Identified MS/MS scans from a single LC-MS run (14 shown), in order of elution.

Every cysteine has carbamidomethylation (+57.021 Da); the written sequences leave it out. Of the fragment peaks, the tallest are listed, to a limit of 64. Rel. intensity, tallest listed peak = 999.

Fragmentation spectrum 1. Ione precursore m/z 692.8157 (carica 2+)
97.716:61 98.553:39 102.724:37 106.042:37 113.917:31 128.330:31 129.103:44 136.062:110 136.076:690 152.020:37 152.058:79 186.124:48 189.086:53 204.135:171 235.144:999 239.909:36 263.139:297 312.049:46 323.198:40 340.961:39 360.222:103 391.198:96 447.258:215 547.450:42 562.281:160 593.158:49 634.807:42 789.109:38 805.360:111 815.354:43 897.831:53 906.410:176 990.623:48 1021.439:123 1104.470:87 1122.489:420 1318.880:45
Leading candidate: YVTDTNEN(+0.98)SGVGK (98%)
Molecular formula: C57H89N15O25 | Precursor error: +1.0 ppm | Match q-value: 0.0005 | Observed mass: 1383.617 Da | Residues the ladder does not order: Y1-V2, N6-E7, G10-V11, G12-K13
Annotation: 129.103 y1-H2O, 136.076 immonium Y, 186.124 y2-H2O, 204.135 y2, 235.144 a2, 263.139 b2, 360.222 y4, 447.258 y5, 562.281 y6, 805.360 y8, 906.410 y9, 1021.439 y10, 1104.470 y11-H2O, 1122.489 y11

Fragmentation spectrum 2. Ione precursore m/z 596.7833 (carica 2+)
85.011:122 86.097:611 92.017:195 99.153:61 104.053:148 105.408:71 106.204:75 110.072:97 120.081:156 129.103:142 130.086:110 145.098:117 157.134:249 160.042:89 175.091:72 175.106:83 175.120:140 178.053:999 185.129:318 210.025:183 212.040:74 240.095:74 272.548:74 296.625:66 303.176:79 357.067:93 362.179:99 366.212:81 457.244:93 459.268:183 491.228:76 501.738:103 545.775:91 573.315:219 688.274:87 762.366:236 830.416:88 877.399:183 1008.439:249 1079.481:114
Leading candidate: IAMDSTDGVQR (99%)
Molecular formula: C47H81N15O19S | Precursor error: -2.8 ppm | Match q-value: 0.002 | Observed mass: 1191.552 Da | Residues the ladder does not order: S5-D7, G8-V9
Annotation: 86.097 immonium L/I, 104.053 immonium M, 157.134 a2, 175.120 y1, 185.129 b2, 303.176 y2, 459.268 y4, 762.366 y7, 877.399 y8, 1008.439 y9, 1079.481 y10

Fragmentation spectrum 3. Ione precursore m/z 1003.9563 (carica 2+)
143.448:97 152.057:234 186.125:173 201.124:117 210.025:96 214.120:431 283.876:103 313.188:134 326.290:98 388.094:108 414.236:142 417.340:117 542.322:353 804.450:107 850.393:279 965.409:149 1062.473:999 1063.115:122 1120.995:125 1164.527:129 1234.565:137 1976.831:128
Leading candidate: NVVTMNNATPN(+0.98)NASQESSK (85%)
Molecular formula: C79H131N25O34S | Precursor error: -1.5 ppm | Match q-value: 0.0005 | Observed mass: 2005.898 Da | Residues the ladder does not order: N1-V2, M5-N7, A8-T9, P10-N11, N12-K19
Annotation: 186.125 a2, 201.124 int VT, 214.120 b2, 313.188 b3, 414.236 b4, 850.393 y8, 1062.473 y10, 1234.565 y12

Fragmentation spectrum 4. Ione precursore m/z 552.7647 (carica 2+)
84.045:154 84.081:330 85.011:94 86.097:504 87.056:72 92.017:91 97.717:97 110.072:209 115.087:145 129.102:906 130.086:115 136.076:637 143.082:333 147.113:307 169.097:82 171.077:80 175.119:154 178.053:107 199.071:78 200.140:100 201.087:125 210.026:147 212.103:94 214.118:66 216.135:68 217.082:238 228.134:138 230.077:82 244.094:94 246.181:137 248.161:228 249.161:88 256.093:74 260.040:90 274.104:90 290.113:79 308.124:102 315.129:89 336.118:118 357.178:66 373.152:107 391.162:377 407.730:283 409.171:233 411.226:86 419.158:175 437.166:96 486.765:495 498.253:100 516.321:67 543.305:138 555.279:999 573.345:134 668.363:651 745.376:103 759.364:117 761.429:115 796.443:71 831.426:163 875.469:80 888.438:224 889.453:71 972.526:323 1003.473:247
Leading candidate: TN(+0.98)GYIGSYTK (99%)
Molecular formula: C49H73N11O18 | Precursor error: +1.2 ppm | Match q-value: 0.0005 | Observed mass: 1103.515 Da | Residues the ladder does not order: none
Annotation: 84.081 immonium K-NH3, 86.097 immonium L/I, 129.102 y1-H2O, 130.086 y1-NH3, 136.076 immonium Y, 147.113 y1, 199.071 b2-H2O, 217.082 b2, 248.161 y2, 256.093 b3-H2O, 274.104 b3, 290.113 int GSY-H2O, 308.124 int GSY, 336.118 int N(+0.98)GY, 409.171 a4, 411.226 y3, 419.158 b4-H2O, 437.166 b4, 498.253 y4, 555.279 y5, 668.363 y6, 831.426 y7, 1003.473 y9

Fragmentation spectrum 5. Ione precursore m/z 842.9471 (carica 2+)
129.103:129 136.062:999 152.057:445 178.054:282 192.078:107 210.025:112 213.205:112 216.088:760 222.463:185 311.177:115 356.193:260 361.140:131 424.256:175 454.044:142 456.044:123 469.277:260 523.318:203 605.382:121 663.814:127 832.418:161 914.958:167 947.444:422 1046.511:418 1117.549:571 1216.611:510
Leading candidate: LGANIVAVN(+0.98)QQVDQSK (85%)
Molecular formula: C71H121N21O26 | Precursor error: +0.3 ppm | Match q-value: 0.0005 | Observed mass: 1683.880 Da | Residues the ladder does not order: L1-N4, Q10-K16
Annotation: 129.103 y1-H2O, 356.193 b4, 469.277 b5, 832.418 y7, 947.444 y8, 1046.511 y9, 1117.549 y10, 1216.611 y11

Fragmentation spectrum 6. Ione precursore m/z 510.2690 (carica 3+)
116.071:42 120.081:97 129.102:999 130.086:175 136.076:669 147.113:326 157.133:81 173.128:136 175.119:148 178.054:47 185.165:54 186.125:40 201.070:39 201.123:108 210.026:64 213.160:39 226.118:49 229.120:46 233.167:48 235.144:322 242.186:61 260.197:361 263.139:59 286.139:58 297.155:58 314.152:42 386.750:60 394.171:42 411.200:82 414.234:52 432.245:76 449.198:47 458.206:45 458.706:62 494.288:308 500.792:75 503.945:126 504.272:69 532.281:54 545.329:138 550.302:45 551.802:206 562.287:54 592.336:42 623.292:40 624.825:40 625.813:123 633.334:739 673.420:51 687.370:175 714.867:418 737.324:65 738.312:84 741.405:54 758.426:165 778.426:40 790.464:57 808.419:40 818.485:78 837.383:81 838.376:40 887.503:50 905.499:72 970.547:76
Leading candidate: QGKDPDDVKIGDLK picked at isotope +1 (85%); or Q(+0.98)GKDPDDVKIGDLK (5%)
Molecular formula: C65H110N18O24 | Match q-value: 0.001 | Observed mass: 1527.785 Da (M+1 peak) | Residues the ladder does not order: Q1-D4, P5-D7, G11-D12
Annotation, taking the likeliest candidate: 129.102 y1-H2O, 130.086 y1-NH3, 147.113 y1, 242.186 y2-H2O, 260.197 y2, 286.139 int IGD, 297.155 b3-NH3, 386.750 y7(2+), 411.200 b4-H2O, 414.234 y4-H2O, 432.245 y4, 545.329 y5, 550.302 y10(2+), 673.420 y6, 738.312 b7-H2O

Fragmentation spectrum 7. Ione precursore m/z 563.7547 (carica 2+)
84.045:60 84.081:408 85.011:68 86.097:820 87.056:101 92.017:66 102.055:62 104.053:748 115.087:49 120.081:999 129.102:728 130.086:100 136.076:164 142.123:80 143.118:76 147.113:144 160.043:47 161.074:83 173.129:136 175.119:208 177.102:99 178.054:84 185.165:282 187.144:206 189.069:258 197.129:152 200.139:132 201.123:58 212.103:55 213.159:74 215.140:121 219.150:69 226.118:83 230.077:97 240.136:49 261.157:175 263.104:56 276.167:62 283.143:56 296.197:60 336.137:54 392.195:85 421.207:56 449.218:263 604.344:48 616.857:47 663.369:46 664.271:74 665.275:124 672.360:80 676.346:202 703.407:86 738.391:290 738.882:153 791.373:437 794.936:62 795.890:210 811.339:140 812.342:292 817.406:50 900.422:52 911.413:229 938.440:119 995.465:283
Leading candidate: MGFN(+0.98)NIGMNK (95%)
Molecular formula: C47H75N13O15S2 | Precursor error: +0.1 ppm | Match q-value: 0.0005 | Observed mass: 1125.495 Da | Residues the ladder does not order: N5-I6
Annotation: 84.081 immonium K-NH3, 86.097 immonium L/I, 87.056 immonium N, 104.053 immonium M, 120.081 immonium F, 129.102 y1-H2O, 130.086 y1-NH3, 147.113 y1, 161.074 a2, 189.069 b2, 230.077 int N(+0.98)N, 261.157 y2, 263.104 int FN(+0.98), 336.137 b3, 392.195 y3, 449.218 y4, 676.346 y6, 791.373 y7, 938.440 y8, 995.465 y9

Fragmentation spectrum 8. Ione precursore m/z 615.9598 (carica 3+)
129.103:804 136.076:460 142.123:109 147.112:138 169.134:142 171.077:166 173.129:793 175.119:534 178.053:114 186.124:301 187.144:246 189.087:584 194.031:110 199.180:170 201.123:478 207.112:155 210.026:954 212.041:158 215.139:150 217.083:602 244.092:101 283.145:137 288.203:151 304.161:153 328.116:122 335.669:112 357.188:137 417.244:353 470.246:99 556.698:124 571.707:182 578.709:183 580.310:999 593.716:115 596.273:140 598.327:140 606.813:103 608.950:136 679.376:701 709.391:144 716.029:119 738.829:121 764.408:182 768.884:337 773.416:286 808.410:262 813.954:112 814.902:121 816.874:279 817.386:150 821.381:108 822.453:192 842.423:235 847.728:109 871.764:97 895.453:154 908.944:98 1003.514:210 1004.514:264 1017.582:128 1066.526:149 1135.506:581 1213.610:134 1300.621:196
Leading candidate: SEAEKSFGNSEVYIER picked at isotope +1 (99%)
Molecular formula: C79H121N21O30 | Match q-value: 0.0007 | Observed mass: 1844.858 Da (M+1 peak) | Residues the ladder does not order: S1-E2, A3-K5, S6-F7, G8-N9
Annotation: 136.076 immonium Y, 175.119 y1, 189.087 a2, 217.083 b2, 304.161 y2, 417.244 y3, 580.310 y4, 679.376 y5, 808.410 y6, 814.902 y14(2+), 895.453 y7, 1066.526 y9, 1300.621 y11

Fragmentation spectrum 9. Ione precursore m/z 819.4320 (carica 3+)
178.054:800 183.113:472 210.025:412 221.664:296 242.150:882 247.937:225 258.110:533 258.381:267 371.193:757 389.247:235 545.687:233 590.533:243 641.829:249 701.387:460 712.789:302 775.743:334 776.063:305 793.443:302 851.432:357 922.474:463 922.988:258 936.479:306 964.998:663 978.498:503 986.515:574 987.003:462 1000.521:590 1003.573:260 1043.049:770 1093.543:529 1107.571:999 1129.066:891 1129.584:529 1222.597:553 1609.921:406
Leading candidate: LQELQEELANEKEKQAALQSR picked at isotope +1 (90%)
Molecular formula: C103H175N31O38 | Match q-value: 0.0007 | Observed mass: 2455.274 Da (M+1 peak) | Residues the ladder does not order: L1-Q2, L8-A9, N10-R21
Annotation: 242.150 b2, 371.193 b3, 701.387 y12(2+), 793.443 y14(2+), 922.474 y16(2+), 986.515 y17(2+), 1043.049 y18(2+), 1107.571 y19(2+)

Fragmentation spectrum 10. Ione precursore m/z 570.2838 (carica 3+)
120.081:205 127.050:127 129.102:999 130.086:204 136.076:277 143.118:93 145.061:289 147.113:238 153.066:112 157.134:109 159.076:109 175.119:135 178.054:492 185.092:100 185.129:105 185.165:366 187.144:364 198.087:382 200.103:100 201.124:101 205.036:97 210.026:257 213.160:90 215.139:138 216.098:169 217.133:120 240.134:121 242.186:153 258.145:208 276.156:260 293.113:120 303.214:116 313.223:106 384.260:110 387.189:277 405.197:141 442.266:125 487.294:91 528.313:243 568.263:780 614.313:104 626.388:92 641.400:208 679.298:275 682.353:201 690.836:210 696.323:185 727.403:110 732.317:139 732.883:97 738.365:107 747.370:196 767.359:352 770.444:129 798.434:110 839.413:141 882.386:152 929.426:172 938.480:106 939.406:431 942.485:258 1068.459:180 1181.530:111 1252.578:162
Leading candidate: GSALKALEGDAQYEEK (99%)
Molecular formula: C73H117N19O28 | Precursor error: -1.2 ppm | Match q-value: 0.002 | Observed mass: 1707.830 Da | Residues the ladder does not order: G1-S2
Annotation: 127.050 b2-H2O, 129.102 y1-H2O, 130.086 y1-NH3, 136.076 immonium Y, 145.061 b2, 147.113 y1, 157.134 int AL-CO, 159.076 int SA, 185.129 int AL, 198.087 b3-H2O, 200.103 int AQ, 216.098 b3, 242.186 int LK, 258.145 y2-H2O, 276.156 y2, 293.113 int YE, 313.223 int ALK, 384.260 int ALKA, 387.189 y3-H2O, 405.197 y3, 442.266 int KALE, 528.313 b6, 568.263 y4, 641.400 b7, 679.298 y5-NH3, 690.836 y12(2+), 696.323 y5, 738.365 y13-H2O(2+), 747.370 y13(2+), 767.359 y6, 770.444 b8, 882.386 y7, 939.406 y8, 942.485 b10, 1068.459 y9, 1181.530 y10, 1252.578 y11

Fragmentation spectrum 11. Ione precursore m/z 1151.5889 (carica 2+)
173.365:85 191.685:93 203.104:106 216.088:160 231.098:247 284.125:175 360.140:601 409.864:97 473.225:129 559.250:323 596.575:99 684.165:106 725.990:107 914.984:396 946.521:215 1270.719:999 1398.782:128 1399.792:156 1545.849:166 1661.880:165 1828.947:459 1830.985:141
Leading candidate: TEELPADFQPQVATTQLREK picked at isotope +1 (90%)
Molecular formula: C100H161N27O35 | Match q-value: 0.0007 | Observed mass: 2301.163 Da (M+1 peak) | Residues the ladder does not order: T1-E2, P5-D7, P10-V12, A13-K20
Annotation: 203.104 a2, 231.098 b2, 284.125 int PAD, 360.140 b3, 473.225 b4, 559.250 int PADFQ, 914.984 y16(2+), 946.521 y8, 1270.719 y11, 1398.782 y12, 1399.792 y12+i, 1545.849 y13, 1828.947 y16

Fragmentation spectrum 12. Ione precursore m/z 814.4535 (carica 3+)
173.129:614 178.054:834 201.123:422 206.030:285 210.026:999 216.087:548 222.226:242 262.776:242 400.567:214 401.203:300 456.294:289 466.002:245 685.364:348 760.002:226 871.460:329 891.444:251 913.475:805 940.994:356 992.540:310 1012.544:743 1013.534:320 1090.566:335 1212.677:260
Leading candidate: TVEALGLKKTNSSVVVEDNPAIR picked at isotope +1 (90%)
Molecular formula: C105H182N30O36 | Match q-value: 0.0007 | Observed mass: 2440.339 Da (M+1 peak) | Residues the ladder does not order: T1-V2, E3-A4, L5-V14, V16-E17, D18-N19, P20-R23
Annotation: 173.129 a2, 201.123 b2, 401.203 b4, 456.294 y4, 685.364 y6, 913.475 y8, 1012.544 y9

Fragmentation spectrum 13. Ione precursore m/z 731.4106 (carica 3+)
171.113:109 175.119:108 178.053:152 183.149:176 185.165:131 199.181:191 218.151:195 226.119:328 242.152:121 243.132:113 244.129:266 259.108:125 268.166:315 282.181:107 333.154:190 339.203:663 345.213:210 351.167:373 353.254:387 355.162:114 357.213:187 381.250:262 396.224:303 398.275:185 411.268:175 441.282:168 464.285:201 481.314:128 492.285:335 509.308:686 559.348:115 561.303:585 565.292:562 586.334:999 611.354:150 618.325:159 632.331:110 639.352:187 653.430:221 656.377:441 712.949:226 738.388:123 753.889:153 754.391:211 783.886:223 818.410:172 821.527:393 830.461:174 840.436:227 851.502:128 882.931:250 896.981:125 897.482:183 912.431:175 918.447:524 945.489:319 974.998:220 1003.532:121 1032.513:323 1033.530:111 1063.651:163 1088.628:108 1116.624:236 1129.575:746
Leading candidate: VIKQIAPAIEPSN(+0.98)GVDIIDAK (90%)
Molecular formula: C98H166N24O32 | Precursor error: -0.0 ppm | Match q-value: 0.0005 | Observed mass: 2191.210 Da | Residues the ladder does not order: V1-A6, P7-A8, I9-E10, G14-D16, I17-D19, A20-K21
Annotation: 185.165 a2, 218.151 y2, 282.181 int IAP, 411.268 b8(2+), 441.282 int KQIA, 559.348 y5, 565.292 y11(2+), 653.430 b6, 821.527 b8, 830.461 y8, 945.489 y9, 1032.513 y10, 1063.651 b10, 1129.575 y11

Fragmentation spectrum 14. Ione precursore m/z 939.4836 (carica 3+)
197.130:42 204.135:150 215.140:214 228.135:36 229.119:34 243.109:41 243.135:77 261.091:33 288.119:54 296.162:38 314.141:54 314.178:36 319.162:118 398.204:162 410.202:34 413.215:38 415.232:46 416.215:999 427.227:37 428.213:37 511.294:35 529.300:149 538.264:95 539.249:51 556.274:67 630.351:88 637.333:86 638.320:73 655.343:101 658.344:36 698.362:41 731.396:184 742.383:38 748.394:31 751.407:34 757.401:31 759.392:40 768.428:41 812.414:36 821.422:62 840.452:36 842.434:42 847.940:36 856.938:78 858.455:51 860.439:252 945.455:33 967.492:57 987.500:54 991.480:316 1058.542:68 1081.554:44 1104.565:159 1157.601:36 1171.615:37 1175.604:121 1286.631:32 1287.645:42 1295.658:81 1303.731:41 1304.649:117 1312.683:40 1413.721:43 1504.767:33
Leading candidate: EIANQVLDTKAETVEALMETTLPN(+0.98)GK (99%)
Molecular formula: C120H202N30O45S | Precursor error: +4.6 ppm | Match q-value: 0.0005 | Observed mass: 2815.429 Da | Residues the ladder does not order: E1-I2, A3-N4, T9-E12, G25-K26
Annotation: 204.135 y2, 215.140 a2, 228.135 int QV, 229.119 int LD, 243.109 int NQ, 243.135 b2, 261.091 int ME, 296.162 b3-H2O, 319.162 y3, 398.204 y4-H2O, 410.202 b4-H2O, 413.215 int ANQV, 416.215 y4, 428.213 b4, 529.300 y5, 538.264 b5-H2O, 539.249 b5-NH3, 556.274 b5, 630.351 y6, 637.333 b6-H2O, 638.320 b6-NH3, 655.343 b6, 698.362 b13-H2O(2+), 731.396 y7, 748.394 b14-NH3(2+), 751.407 b7-NH3, 768.428 b7, 812.414 b15-H2O(2+), 821.422 b15(2+), 842.434 y8-H2O, 847.940 b16-H2O(2+), 856.938 b16(2+), 860.439 y8, 967.492 y18(2+), 991.480 y9, 1081.554 y20(2+), 1104.565 y10, 1157.601 y11-H2O, 1175.604 y11, 1286.631 y12-H2O, 1287.645 y24(2+), 1295.658 b12-NH3, 1304.649 y12, 1312.683 b12, 1413.721 b13, 1504.767 y14

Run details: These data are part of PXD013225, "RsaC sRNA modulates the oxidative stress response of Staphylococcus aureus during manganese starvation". Source organism: Staphylococcus aureus. The study examines how the atypical small RNA RsaC of Staphylococcus aureus controls the oxidative stress response, manganese import and nutritional immunity. Label-free proteomics compared cytoplasmic proteins of tested strains grown for 6 h in BHI or in manganese-depleted (chelex-treated) BHI with or without added MnCl2. Digestion protease: trypsin.